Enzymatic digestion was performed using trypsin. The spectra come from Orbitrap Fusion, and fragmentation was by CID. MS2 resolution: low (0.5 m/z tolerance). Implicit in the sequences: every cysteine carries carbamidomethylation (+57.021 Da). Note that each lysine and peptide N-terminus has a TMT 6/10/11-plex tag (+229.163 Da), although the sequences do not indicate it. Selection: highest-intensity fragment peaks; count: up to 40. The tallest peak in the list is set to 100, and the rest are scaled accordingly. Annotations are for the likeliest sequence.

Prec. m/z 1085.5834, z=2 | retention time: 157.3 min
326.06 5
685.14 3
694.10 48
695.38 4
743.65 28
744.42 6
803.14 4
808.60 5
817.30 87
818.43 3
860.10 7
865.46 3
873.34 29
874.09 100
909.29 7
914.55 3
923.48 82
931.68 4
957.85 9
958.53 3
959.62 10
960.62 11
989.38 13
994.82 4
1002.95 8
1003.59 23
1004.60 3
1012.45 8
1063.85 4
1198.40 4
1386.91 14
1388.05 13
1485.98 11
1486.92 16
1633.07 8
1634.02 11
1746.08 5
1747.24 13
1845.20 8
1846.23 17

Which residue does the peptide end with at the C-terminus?
F, phenylalanine.

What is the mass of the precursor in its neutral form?
2169.152 Da [(m/z − 1.00728) × 2].

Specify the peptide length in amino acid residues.
16 residues long.

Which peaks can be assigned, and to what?
y15++ at 914.55, b6 at 959.62, b10 at 1386.91, b10++ at 694.10, b11 at 1485.98, b11++ at 743.65, b12 at 1633.07, b12++ at 817.30, b13 at 1746.08, b14 at 1845.20, b14++ at 923.48, a6 at 931.68, b10 M+1 at 1388.05

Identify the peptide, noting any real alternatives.
LRPLSYPNTDVFLVCF
Reliability: 99%

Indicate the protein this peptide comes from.
Rho-related protein racB (PAPYR_7074, A0ABQ8UFD9), residues 70 to 85.

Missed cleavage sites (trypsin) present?
It has none.

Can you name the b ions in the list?
b6, b10, b11, b12, b13 and b14.